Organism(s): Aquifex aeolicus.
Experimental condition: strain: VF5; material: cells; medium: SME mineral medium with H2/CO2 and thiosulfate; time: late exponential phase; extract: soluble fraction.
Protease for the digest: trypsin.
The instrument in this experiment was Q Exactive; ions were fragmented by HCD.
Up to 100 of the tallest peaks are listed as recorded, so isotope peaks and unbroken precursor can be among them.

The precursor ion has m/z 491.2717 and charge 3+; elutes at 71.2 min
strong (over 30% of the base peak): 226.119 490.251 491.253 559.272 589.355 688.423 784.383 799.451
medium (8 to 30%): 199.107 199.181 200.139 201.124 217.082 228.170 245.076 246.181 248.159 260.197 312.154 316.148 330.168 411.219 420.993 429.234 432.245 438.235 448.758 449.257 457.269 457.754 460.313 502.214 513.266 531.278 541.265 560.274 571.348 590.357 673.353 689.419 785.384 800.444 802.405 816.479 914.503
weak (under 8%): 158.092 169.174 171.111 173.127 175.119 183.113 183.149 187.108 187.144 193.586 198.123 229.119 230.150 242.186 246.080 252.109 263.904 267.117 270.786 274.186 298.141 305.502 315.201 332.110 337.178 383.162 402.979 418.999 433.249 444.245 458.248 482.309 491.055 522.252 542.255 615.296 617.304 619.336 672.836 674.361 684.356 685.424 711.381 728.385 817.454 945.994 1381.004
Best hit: KVSEDPQVESLIK
Est. probability: 0.99
Modified residues: none | Formula: C64H110N16O23 | Theoretical neutral mass: 1470.7930 Da | Precursor error: +0.2 ppm | Intensity explained: 56% | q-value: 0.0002 | Source protein: (R)-citramalate synthase (cimA, O66682) | Protein positions: 83-95 | Observed mass: 1470.793 Da | Order not fixed by the main ion series: K1-V2, I12-K13
Identified fragments:
- 559.272: b5
- 688.423: y6
- 799.451: y7-NH3
- 589.355: y5
- 784.383: b7
- 226.119: internal PQ
- 560.274: b5 13C
- 541.265: b5-H2O
- 448.758: y8-NH3++
- 460.313: y4
- 260.197: y2
- 457.269: y8++
- 201.124: internal SL
- 449.257: y8-NH3++ 13C
- 590.357: y5 13C
- 245.076: internal ED
- 785.384: b7 13C
- 816.479: y7
- 429.234: internal VESL
- 571.348: y5-H2O
- 330.168: internal ESL
- 312.154: internal ESL-H2O
- 217.082: internal SE
- 531.278: a5
- 316.148: internal VSE
- 228.170: b2
- 332.110: internal SED
- 187.144: y3++
- 444.245: b4
- 242.186: y2-H2O
- 198.123: internal PQ-CO
- 298.141: internal VSE-H2O
- 229.119: internal VE
- 246.080: internal ED 13C
- 183.113: internal SL-H2O
- 315.201: b3
- 187.108: internal VS
- 173.127: internal SL-CO